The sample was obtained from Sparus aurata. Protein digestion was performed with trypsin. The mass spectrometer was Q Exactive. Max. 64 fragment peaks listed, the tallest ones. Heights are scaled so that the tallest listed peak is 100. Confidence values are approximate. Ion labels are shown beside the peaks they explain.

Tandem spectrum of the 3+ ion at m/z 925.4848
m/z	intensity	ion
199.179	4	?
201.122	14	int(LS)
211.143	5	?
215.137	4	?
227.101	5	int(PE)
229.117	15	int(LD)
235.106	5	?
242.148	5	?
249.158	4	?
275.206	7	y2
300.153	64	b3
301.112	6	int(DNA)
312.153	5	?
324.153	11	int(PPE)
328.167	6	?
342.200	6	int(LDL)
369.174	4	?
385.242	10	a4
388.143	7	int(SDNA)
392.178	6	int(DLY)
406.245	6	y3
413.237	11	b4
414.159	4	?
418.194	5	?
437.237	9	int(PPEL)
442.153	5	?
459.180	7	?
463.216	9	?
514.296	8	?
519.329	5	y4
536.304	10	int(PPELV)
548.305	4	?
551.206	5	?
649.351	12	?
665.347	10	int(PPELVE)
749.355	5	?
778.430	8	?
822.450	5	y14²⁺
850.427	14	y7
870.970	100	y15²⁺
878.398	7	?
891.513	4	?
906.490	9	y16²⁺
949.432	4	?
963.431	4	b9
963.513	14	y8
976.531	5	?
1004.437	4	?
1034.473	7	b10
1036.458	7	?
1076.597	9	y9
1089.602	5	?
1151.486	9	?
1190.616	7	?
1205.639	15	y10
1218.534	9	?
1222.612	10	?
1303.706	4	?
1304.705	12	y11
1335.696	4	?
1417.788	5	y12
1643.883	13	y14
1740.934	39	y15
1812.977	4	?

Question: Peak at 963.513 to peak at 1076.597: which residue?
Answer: Gap of 113.084 observed, consistent with residue mass 113.084 for leucine or isoleucine (L/I).

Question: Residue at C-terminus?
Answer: K, that is, lysine.

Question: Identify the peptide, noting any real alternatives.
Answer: ALDLYSDNAAPPELVEILSEDIMKK [90%]